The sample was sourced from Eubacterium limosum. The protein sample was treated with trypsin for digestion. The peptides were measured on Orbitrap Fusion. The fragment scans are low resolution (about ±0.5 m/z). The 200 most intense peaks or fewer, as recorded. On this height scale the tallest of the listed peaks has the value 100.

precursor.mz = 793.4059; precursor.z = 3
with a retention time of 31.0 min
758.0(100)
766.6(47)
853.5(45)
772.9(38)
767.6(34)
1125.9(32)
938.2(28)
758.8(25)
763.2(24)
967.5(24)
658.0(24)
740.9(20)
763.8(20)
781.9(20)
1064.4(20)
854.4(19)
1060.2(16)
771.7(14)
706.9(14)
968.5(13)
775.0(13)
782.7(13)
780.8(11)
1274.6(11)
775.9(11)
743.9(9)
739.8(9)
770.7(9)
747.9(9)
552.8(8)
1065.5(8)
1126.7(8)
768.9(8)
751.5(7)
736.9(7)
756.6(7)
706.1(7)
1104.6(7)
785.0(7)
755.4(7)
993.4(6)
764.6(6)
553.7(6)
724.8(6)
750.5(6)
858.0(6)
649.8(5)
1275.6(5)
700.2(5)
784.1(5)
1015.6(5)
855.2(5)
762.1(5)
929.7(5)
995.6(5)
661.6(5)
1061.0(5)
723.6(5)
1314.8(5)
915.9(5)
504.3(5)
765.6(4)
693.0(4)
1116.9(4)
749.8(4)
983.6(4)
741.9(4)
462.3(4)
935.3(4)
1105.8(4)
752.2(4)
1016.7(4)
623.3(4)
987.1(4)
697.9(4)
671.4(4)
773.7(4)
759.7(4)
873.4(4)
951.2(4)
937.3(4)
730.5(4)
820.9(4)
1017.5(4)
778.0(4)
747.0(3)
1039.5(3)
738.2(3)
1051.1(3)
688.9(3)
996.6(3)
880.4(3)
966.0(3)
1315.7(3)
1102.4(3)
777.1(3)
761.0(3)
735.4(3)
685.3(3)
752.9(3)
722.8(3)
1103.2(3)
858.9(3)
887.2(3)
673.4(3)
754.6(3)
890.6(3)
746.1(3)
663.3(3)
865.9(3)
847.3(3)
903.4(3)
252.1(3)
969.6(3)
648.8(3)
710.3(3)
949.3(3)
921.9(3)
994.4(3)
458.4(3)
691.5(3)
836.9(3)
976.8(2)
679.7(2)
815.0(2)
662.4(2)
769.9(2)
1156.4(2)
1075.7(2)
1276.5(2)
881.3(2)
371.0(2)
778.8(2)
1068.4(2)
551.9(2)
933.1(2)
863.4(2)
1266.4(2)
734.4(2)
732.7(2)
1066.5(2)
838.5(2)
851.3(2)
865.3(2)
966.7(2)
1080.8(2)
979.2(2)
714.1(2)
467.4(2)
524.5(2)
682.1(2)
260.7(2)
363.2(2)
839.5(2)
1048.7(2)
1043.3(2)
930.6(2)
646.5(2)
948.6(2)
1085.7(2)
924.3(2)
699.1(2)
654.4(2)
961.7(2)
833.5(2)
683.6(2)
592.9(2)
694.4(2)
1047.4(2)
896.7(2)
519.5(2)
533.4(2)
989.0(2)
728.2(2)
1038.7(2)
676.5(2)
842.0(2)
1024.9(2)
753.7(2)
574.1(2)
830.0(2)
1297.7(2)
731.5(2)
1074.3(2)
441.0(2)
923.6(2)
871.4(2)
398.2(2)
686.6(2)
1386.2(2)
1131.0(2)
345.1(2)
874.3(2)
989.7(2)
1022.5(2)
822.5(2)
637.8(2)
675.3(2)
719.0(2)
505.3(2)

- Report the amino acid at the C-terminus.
  Arginine, written R.

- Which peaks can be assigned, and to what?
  {"458.4": "y4", "853.5": "y8", "967.5": "y9 +N", "1104.6": "y10 +H", "552.8": "y10^2", "1314.8": "y12 +PL", "658.0": "y12^2", "938.2": "y17^2", "1060.2": "y19^2 +ED", "1125.9": "y20^2 +M", "504.3": "b4", "880.4": "b7 +C[Carbamidomethyl]SE", "993.4": "b8 +L", "1064.4": "b9 +A", "1274.6": "b11 +PL", "763.2": "b13^2 +HN", "505.3": "b4 isotope", "854.4": "y8 isotope", "881.3": "b7 isotope", "968.5": "y9 isotope", "994.4": "b8 isotope", "1065.5": "b9 isotope", "1105.8": "y10 isotope", "1275.6": "b11 isotope", "1315.7": "y12 isotope"}

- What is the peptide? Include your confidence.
  * KMEDC[Carbamidomethyl]SELAPLHNPANLIGIR [99%]